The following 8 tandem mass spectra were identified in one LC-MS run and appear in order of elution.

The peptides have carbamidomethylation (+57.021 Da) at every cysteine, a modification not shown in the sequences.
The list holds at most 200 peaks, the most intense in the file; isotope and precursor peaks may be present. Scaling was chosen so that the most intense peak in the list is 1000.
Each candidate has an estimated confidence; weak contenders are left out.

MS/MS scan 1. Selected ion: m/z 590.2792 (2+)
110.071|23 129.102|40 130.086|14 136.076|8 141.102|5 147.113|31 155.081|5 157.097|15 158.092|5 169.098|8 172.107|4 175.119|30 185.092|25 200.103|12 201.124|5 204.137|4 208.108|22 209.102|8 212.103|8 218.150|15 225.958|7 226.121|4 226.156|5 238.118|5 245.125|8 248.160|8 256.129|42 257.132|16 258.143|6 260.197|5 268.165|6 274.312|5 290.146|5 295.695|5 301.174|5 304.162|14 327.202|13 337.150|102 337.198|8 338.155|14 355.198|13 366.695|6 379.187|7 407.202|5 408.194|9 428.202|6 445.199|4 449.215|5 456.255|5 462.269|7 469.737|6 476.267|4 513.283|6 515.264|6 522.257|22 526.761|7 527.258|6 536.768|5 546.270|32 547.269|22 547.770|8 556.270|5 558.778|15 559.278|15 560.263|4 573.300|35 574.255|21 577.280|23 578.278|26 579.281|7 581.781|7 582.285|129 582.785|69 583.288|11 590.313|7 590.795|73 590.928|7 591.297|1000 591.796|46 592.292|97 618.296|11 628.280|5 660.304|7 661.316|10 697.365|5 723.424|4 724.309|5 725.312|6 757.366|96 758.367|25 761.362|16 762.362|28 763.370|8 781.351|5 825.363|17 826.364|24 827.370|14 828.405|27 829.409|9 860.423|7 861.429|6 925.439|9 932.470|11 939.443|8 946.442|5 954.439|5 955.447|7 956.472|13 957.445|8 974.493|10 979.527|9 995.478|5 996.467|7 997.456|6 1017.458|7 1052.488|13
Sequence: SPAVTM[+15.9949]PTM[+15.9949]GR (90%)
Explained intensity: 9%
Bond coverage: 6 of 10
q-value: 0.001
Stretches of unproven order: S1-P2, P7-G10
Peak assignments:
175.119,y(1)
577.280,y(5)
724.309,y(6)
825.363,y(7)
995.478,y(9)
185.092,b(2)
256.129,b(3)
355.198,b(4)
158.092,y(1)-NH3
761.362,y(7)-CH4SO
860.423,y(8)-CH4SO
238.118,b(3)-H2O
157.097,a(2)
327.202,a(4)
257.132,b(3)+i
861.429,y(8)-CH4SO+i

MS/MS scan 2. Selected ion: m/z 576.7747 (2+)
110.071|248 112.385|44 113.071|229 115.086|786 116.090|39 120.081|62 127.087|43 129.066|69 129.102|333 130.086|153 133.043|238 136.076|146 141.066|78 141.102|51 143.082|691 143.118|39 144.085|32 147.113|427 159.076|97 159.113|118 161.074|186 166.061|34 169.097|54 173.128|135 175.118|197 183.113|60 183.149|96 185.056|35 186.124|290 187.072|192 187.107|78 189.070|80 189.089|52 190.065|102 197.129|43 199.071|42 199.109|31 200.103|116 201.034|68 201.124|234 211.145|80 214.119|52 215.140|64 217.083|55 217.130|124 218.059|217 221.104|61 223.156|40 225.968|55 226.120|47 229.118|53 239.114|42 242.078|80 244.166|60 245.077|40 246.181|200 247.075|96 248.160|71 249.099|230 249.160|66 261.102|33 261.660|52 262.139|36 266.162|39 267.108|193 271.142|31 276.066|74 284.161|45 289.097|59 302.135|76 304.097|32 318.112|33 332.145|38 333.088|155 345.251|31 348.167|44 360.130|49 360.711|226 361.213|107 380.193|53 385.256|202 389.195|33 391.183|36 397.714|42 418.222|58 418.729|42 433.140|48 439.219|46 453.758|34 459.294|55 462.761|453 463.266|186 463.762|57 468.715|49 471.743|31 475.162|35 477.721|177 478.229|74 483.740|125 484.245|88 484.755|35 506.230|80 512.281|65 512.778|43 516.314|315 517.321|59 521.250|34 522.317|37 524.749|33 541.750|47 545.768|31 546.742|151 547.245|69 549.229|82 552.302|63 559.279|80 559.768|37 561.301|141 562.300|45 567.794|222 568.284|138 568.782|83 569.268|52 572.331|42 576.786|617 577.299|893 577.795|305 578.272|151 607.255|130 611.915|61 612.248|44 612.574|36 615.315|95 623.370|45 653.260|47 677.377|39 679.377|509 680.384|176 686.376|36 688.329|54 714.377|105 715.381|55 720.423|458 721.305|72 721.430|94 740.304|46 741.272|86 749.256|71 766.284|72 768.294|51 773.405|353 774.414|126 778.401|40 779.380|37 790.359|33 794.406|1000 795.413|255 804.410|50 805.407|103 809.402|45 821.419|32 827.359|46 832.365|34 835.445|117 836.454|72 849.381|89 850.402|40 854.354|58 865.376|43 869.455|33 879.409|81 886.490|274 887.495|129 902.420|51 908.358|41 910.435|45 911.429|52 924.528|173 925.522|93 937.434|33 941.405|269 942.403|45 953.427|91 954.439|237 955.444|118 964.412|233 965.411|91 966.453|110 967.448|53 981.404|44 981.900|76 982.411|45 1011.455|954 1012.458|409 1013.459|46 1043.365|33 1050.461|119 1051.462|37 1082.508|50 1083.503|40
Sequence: GEMDPTHPIR (90%)
Explained intensity: 11%
Bond coverage: 7 of 9
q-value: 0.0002
Stretches of unproven order: G1-E2, P8-I9
Peak assignments:
175.118,y(1)
385.256,y(3)
522.317,y(4)
623.370,y(5)
720.423,y(6)
360.711,y(6)^2
835.445,y(7)
418.222,y(7)^2
483.740,y(8)^2
187.072,b(2)
318.112,b(3)
433.140,b(4)
768.294,b(7)
159.076,a(2)
740.304,a(7)
110.071,Imm-H
361.213,y(6)^2+i
484.245,y(8)^2+i
721.430,y(6)+i
836.454,y(7)+i

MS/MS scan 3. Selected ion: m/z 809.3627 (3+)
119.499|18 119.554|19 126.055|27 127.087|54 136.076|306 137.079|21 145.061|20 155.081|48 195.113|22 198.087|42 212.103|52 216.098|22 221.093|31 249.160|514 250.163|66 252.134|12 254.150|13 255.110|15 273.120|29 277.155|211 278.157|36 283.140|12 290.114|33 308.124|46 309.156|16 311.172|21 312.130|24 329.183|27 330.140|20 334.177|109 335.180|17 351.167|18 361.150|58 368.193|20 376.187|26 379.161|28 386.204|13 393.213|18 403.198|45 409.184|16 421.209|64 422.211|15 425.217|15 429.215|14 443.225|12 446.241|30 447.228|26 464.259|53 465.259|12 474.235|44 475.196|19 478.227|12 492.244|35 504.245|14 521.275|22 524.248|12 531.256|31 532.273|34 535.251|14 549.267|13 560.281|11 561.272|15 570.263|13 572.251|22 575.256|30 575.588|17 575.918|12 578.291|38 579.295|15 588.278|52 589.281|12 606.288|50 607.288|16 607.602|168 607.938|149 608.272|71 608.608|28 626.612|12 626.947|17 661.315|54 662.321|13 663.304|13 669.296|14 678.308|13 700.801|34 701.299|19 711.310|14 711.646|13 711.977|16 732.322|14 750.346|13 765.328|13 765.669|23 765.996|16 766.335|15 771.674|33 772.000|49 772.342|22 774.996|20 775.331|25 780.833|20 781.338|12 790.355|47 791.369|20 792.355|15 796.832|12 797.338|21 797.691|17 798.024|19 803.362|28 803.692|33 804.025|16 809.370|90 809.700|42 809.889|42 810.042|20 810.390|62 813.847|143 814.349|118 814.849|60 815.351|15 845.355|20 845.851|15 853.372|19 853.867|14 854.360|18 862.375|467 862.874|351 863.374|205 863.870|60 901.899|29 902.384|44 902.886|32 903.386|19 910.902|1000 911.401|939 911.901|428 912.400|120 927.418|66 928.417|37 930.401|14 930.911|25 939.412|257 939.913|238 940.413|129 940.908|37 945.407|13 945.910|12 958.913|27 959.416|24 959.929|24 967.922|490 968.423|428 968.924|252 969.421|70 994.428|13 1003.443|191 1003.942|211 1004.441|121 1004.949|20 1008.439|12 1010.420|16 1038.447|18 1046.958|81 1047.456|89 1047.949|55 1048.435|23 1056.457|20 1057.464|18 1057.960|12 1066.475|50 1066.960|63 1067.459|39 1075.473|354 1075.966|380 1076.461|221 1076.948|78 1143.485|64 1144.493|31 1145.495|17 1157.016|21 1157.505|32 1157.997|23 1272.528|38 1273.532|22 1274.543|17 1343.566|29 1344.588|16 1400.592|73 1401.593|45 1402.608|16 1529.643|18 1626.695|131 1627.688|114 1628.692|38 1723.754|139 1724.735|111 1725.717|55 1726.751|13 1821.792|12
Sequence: LYGSAGGPPPEGAESEHEERDEL (99%)
Explained intensity: 83%
Bond coverage: 19 of 22
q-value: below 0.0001
Stretches of unproven order: R20-L23
Peak assignments:
532.273,y(4)
661.315,y(5)
790.355,y(6)
927.418,y(7)
1056.457,y(8)
1143.485,y(9)
572.251,y(9)^2
1272.528,y(10)
1343.566,y(11)
1400.592,y(12)
700.801,y(12)^2
1529.643,y(13)
765.328,y(13)^2
1626.695,y(14)
813.847,y(14)^2
1723.754,y(15)
862.375,y(15)^2
910.902,y(16)^2
939.412,y(17)^2
967.922,y(18)^2
1003.443,y(19)^2
1046.958,y(20)^2
1075.473,y(21)^2
771.674,y(22)^3
277.155,b(2)
334.177,b(3)
421.209,b(4)
492.244,b(5)
549.267,b(6)
606.288,b(7)
1038.447,y(8)-H2O
853.372,y(15)-H2O^2
901.899,y(16)-H2O^2
902.384,y(16)-NH3^2
930.401,y(17)-H2O^2
958.913,y(18)-H2O^2
994.428,y(19)-H2O^2
1066.475,y(21)-H2O^2
1066.960,y(21)-NH3^2
403.198,b(4)-H2O
474.235,b(5)-H2O
531.256,b(6)-H2O
588.278,b(7)-H2O
249.160,a(2)
393.213,a(4)
521.275,a(6)
578.291,a(7)
803.362,precursor-H2O^3
127.087,GP-CO internal
145.061,GS internal
155.081,GP internal
195.113,PP internal
198.087,GSA-H2O internal
212.103,GGP internal
216.098,GSA internal
221.093,YG internal
252.134,GPP internal
273.120,GSAG internal
283.140,AGGP internal
290.114,YGS-H2O internal
308.124,YGS internal
309.156,GGPP internal
379.161,YGSA internal
478.227,PPPEG internal
136.076,Imm-Y
137.079,Imm-Y+i
250.163,a(2)+i
278.157,b(2)+i
335.180,b(3)+i
422.211,b(4)+i
579.295,a(7)+i
589.281,b(7)-H2O+i
607.288,b(7)+i
662.321,y(5)+i
701.299,y(12)^2+i
803.692,precursor-H2O^3+i
804.025,precursor-H2O^3+2i
814.349,y(14)^2+i
814.849,y(14)^2+2i
815.351,y(14)^2+3i
853.867,y(15)-H2O^2+i
862.874,y(15)^2+i
863.374,y(15)^2+2i
863.870,y(15)^2+3i
902.886,y(16)-NH3^2+i
903.386,y(16)-NH3^2+2i
911.401,y(16)^2+i
911.901,y(16)^2+2i
912.400,y(16)^2+3i
928.417,y(7)+i
939.913,y(17)^2+i
940.413,y(17)^2+2i
940.908,y(17)^2+3i
959.416,y(18)-H2O^2+i
968.423,y(18)^2+i
968.924,y(18)^2+2i
969.421,y(18)^2+3i
1003.942,y(19)^2+i
1004.441,y(19)^2+2i
1004.949,y(19)^2+3i
1047.456,y(20)^2+i
1047.949,y(20)^2+2i
1057.464,y(8)+i
1067.459,y(21)-NH3^2+i
1075.966,y(21)^2+i
1076.461,y(21)^2+2i
1144.493,y(9)+i
1145.495,y(9)+2i
1273.532,y(10)+i
1274.543,y(10)+2i
1401.593,y(12)+i
1402.608,y(12)+2i
1627.688,y(14)+i
1628.692,y(14)+2i

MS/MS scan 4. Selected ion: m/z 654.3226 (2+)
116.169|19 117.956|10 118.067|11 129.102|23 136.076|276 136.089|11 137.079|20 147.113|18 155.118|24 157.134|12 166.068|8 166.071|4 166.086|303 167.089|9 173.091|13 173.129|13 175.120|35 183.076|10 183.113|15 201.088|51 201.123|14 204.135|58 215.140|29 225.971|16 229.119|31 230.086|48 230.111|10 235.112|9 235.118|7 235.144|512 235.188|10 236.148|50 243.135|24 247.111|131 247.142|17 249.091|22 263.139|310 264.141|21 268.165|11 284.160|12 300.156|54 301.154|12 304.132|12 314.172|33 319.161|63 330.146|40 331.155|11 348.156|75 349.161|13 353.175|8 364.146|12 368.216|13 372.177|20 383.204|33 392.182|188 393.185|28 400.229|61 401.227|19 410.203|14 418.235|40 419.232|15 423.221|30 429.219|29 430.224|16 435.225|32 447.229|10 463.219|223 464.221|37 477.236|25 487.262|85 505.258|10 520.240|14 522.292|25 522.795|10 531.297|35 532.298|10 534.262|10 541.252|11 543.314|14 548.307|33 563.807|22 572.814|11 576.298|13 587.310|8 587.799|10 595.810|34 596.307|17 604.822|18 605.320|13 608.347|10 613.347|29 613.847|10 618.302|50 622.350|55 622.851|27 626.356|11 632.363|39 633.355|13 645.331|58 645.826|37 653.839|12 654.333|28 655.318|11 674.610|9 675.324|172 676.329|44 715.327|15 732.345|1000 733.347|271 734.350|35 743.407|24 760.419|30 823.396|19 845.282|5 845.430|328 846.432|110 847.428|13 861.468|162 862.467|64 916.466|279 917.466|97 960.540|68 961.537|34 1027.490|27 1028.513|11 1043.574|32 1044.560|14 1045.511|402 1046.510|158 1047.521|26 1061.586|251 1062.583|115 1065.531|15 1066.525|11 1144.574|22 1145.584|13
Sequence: YVEAIGGMSPQR (99%)
Explained intensity: 65%
Bond coverage: 10 of 11
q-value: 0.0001
Stretches of unproven order: P10-Q11
Peak assignments:
175.120,y(1)
400.229,y(3)
487.262,y(4)
618.302,y(5)
675.324,y(6)
732.345,y(7)
845.430,y(8)
423.221,y(8)^2
916.466,y(9)
1045.511,y(10)
1144.574,y(11)
263.139,b(2)
392.182,b(3)
463.219,b(4)
576.298,b(5)
383.204,y(3)-NH3
1027.490,y(10)-H2O
235.144,a(2)
435.225,a(4)
548.307,a(5)
173.091,EA-CO internal
183.076,EA-H2O internal
201.088,EA internal
201.123,VE-CO internal
229.119,VE internal
300.156,VEA internal
314.172,EAI internal
136.076,Imm-Y
137.079,Imm-Y+i
236.148,a(2)+i
264.141,b(2)+i
393.185,b(3)+i
464.221,b(4)+i
733.347,y(7)+i
734.350,y(7)+2i
846.432,y(8)+i
847.428,y(8)+2i
917.466,y(9)+i
1046.510,y(10)+i
1047.521,y(10)+2i
1145.584,y(11)+i
Probable co-eluting peptide: VM[+15.9949]TVTQTLVDGK/2 at m/z 654.35, with y(1) 147.113, y(2) 204.135, b(2) 247.111, y(3) 319.161, b(3) 348.156, b(4) 447.229, y(6) 632.363, b(6) 676.329, y(7) 760.419, y(8) 861.468, y(9) 960.540, y(10) 1061.586

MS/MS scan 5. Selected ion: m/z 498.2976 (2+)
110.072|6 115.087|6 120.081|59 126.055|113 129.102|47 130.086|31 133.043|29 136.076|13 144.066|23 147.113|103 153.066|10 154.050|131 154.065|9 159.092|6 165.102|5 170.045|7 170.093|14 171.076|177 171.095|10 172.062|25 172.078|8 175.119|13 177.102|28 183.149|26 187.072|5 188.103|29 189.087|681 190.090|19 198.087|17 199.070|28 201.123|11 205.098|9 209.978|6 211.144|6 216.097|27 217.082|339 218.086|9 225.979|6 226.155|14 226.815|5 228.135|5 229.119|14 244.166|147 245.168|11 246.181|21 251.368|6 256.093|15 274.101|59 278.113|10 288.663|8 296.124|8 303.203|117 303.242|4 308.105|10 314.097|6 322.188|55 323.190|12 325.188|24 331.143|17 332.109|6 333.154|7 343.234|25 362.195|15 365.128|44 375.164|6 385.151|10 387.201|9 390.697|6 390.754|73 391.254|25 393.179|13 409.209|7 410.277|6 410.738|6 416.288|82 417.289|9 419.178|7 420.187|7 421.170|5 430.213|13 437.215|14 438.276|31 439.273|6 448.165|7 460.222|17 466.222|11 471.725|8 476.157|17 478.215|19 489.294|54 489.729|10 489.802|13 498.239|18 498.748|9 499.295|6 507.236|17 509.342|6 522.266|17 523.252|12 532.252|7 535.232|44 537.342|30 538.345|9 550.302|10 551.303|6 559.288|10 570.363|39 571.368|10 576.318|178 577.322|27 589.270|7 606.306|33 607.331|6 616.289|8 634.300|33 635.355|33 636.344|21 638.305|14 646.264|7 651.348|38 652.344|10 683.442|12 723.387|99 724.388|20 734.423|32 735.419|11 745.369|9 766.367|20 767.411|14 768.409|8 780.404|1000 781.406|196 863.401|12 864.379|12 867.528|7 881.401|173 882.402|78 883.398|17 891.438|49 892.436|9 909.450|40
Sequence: QSPINIVPK (90%)
Explained intensity: 14%
Bond coverage: 7 of 8
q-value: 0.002
Stretches of unproven order: N5-I6
Peak assignments:
147.113,y(1)
244.166,y(2)
343.234,y(3)
570.363,y(5)
683.442,y(6)
390.754,y(7)^2
867.528,y(8)
216.097,b(2)
129.102,y(1)-H2O
130.086,y(1)-NH3
226.155,y(2)-H2O
198.087,b(2)-H2O
199.070,b(2)-NH3
296.124,b(3)-NH3
409.209,b(4)-NH3
522.266,b(5)-H2O
523.252,b(5)-NH3
635.355,b(6)-H2O
636.344,b(6)-NH3
734.423,b(7)-H2O
188.103,a(2)
489.294,precursor-H2O^2
245.168,y(2)+i
391.254,y(7)^2+i
571.368,y(5)+i
Probable co-eluting peptide: SEGFCLGVK/2 at m/z 498.74, with b(2) 217.082, y(2) 246.181, y(3) 303.203, y(4) 416.288, b(4) 421.170, y(5) 576.318, y(6) 723.387, y(7) 780.404, y(8) 909.450

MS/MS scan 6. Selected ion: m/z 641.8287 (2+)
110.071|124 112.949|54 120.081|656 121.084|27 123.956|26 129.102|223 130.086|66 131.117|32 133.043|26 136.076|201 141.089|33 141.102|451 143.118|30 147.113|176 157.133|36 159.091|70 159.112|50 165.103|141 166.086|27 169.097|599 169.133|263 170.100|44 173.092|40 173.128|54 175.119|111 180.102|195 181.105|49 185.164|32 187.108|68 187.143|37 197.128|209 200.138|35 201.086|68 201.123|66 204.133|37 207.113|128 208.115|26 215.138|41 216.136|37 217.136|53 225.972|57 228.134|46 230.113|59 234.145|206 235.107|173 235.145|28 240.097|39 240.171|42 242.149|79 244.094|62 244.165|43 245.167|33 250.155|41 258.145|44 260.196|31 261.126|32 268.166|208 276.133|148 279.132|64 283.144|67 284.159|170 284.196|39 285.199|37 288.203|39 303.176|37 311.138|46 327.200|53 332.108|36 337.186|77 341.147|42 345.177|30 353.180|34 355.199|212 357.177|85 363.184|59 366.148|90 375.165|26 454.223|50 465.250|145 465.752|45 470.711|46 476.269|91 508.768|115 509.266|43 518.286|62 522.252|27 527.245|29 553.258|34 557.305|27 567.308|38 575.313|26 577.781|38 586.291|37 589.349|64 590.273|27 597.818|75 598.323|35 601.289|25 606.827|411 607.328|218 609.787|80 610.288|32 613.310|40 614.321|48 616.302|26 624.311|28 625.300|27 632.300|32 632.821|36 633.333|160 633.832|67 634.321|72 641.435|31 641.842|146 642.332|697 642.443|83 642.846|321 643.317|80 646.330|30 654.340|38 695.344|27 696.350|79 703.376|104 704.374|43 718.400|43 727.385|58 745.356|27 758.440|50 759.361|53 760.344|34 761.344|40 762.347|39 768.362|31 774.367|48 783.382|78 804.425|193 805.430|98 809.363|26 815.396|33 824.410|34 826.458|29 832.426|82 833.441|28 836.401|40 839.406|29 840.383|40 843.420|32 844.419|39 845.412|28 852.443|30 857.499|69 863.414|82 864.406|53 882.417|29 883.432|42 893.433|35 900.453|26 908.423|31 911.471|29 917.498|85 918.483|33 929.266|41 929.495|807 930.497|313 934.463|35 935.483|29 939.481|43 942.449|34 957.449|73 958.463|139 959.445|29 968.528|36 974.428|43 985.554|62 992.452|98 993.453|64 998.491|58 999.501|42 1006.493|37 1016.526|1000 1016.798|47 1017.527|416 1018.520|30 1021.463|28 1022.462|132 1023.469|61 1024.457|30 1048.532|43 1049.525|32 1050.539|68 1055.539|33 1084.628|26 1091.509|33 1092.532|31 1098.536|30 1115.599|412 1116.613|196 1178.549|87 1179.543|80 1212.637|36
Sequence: SFMITGANSGIGK (90%)
Explained intensity: 13%
Bond coverage: 7 of 12
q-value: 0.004
Stretches of unproven order: S1-F2, G6-A7, N8-I11
Peak assignments:
147.113,y(1)
204.133,y(2)
575.313,y(6)
703.376,y(8)
804.425,y(9)
917.498,y(10)
1048.532,y(11)
235.107,b(2)
366.148,b(3)
129.102,y(1)-H2O
130.086,y(1)-NH3
187.108,y(2)-NH3
557.305,y(6)-H2O
207.113,a(2)
632.821,precursor-H2O^2
120.081,Imm-F
121.084,Imm-F+i
208.115,a(2)+i
704.374,y(8)+i
805.430,y(9)+i

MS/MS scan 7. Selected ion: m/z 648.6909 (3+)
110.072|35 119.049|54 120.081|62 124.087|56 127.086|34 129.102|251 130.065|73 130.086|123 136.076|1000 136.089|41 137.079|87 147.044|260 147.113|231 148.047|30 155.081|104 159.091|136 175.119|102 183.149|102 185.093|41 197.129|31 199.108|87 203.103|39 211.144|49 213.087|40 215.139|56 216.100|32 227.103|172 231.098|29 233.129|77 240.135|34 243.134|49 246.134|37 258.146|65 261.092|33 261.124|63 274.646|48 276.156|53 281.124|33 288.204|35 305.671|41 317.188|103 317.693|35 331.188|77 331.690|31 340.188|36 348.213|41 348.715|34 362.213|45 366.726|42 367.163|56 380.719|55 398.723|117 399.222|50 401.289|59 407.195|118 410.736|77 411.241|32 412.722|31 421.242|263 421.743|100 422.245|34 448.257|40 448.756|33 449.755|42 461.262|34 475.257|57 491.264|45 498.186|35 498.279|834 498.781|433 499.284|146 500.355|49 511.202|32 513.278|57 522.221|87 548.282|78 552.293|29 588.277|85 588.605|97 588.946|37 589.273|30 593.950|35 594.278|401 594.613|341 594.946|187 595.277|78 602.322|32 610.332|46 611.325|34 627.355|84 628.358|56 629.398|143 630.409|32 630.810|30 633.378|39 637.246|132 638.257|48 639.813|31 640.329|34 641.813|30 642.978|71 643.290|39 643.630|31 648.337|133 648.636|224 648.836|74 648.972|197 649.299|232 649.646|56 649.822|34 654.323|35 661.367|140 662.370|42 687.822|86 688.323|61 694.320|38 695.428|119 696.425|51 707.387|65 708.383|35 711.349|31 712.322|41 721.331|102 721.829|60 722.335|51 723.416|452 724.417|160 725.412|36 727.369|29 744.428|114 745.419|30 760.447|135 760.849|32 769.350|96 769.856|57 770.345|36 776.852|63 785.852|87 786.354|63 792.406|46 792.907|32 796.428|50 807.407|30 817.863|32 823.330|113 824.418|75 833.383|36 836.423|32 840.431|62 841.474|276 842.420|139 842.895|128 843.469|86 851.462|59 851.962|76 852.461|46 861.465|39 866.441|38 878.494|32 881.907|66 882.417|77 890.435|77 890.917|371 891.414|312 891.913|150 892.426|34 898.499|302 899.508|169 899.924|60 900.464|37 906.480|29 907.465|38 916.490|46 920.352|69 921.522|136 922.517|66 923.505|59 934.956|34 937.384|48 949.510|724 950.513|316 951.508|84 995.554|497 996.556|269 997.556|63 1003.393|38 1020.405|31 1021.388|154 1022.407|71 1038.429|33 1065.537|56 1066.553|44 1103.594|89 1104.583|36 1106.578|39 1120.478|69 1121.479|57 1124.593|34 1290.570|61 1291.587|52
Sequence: LENRPIPEPGPDEVLLR (99%)
Explained intensity: 35%
Bond coverage: 14 of 16
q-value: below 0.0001
Species: Scophthalmus maximus
Stretches of unproven order: L1-E2, N3-R4
Peak assignments:
175.119,y(1)
288.204,y(2)
401.289,y(3)
500.355,y(4)
629.398,y(5)
744.428,y(6)
841.474,y(7)
421.242,y(7)^2
898.499,y(8)
449.755,y(8)^2
995.554,y(9)
498.279,y(9)^2
1124.593,y(10)
611.325,y(11)^2
851.462,y(15)^2
243.134,b(2)
513.278,b(4)
610.332,b(5)
305.671,b(5)^2
723.416,b(6)
362.213,b(6)^2
410.736,b(7)^2
949.510,b(8)
475.257,b(8)^2
1103.594,b(10)
552.293,b(10)^2
1106.578,y(10)-H2O
602.322,y(11)-H2O^2
707.387,y(13)-H2O^2
907.465,y(16)-NH3^2
215.139,a(2)
340.188,IPE internal
367.163,PGPD internal
595.277,PGPDEV internal
411.241,b(7)^2+i
421.743,y(7)^2+i
422.245,y(7)^2+2i
498.781,y(9)^2+i
499.284,y(9)^2+2i
724.417,b(6)+i
851.962,y(15)^2+i
852.461,y(15)^2+2i
899.508,y(8)+i
950.513,b(8)+i
996.556,y(9)+i
997.556,y(9)+2i

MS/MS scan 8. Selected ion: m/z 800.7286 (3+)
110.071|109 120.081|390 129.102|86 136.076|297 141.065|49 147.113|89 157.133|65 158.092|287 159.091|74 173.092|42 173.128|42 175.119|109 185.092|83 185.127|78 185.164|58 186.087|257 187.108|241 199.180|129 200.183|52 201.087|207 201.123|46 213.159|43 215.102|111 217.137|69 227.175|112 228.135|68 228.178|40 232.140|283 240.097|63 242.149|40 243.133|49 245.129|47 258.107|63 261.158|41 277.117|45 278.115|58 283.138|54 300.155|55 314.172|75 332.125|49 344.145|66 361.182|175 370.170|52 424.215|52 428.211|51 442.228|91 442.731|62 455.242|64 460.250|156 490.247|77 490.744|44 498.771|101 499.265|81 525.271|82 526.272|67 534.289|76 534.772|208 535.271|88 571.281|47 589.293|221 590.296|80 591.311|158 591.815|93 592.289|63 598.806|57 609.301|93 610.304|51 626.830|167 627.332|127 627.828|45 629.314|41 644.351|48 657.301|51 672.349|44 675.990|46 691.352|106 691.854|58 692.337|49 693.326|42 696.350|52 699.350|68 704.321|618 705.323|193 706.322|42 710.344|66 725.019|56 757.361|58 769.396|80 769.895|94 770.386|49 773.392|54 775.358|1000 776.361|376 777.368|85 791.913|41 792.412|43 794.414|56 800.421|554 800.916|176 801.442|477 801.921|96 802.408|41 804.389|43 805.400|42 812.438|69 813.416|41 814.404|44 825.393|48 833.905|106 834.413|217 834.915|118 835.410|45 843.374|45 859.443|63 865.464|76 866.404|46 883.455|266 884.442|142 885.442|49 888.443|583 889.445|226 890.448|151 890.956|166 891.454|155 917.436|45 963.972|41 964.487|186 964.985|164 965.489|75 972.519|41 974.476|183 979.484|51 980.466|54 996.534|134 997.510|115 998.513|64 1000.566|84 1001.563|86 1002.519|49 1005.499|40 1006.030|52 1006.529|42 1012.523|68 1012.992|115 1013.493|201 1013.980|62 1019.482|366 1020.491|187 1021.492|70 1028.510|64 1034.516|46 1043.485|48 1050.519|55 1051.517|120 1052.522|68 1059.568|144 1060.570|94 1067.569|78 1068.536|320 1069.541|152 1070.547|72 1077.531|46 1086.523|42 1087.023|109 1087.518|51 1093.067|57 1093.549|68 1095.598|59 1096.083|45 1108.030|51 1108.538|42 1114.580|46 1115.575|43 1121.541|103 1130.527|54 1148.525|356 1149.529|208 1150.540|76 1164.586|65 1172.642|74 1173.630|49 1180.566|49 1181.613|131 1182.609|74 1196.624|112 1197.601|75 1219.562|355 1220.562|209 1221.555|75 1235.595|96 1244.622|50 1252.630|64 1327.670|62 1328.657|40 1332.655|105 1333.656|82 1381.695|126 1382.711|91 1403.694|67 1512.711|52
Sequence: NAPSPAATSSLAIAEMIADEVEGR (99%)
Explained intensity: 45%
Bond coverage: 19 of 23
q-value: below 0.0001
Stretches of unproven order: N1-A2, P5-A7, S10-L11
Peak assignments:
175.119,y(1)
232.140,y(2)
361.182,y(3)
460.250,y(4)
589.293,y(5)
704.321,y(6)
775.358,y(7)
888.443,y(8)
1019.482,y(9)
1148.525,y(10)
1219.562,y(11)
1332.655,y(12)
1403.694,y(13)
802.408,y(15)^2
186.087,b(2)
283.138,b(3)
370.170,b(4)
609.301,b(7)
710.344,b(8)
1068.536,b(12)
1181.613,b(13)
1381.695,b(15)
571.281,y(5)-H2O
1130.527,y(10)-H2O
692.337,b(8)-H2O
693.326,b(8)-NH3
866.404,b(10)-H2O
979.484,b(11)-H2O
980.466,b(11)-NH3
1050.519,b(12)-H2O
1051.517,b(12)-NH3
1164.586,b(13)-NH3
158.092,a(2)
157.133,LA-CO internal
173.092,AT internal
173.128,SL-CO internal
185.092,PS internal
185.127,LA internal
201.087,AE internal
201.123,SL internal
300.155,IAD internal
314.172,IAE internal
332.125,AEM internal
344.145,DEV internal
428.211,PAATS internal
590.296,y(5)+i
610.304,b(7)+i
705.323,y(6)+i
706.322,y(6)+2i
776.361,y(7)+i
777.368,y(7)+2i
889.445,y(8)+i
890.448,y(8)+2i
891.454,y(8)+3i
1020.491,y(9)+i
1021.492,y(9)+2i
1052.522,b(12)-NH3+i
1069.541,b(12)+i
1070.547,b(12)+2i
1149.529,y(10)+i
1150.540,y(10)+2i
1182.609,b(13)+i
1220.562,y(11)+i
1333.656,y(12)+i

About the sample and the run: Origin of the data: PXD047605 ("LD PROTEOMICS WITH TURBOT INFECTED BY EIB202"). The sample comes from Scophthalmus maximus. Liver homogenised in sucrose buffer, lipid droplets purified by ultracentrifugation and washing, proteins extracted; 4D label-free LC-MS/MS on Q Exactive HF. Conditions of this sample: material: liver lipid droplets; time: 48 hours post-injection; treatment: PBS injection (control). The protease here was trypsin. Which instrument and fragmentation? Q Exactive HF and HCD.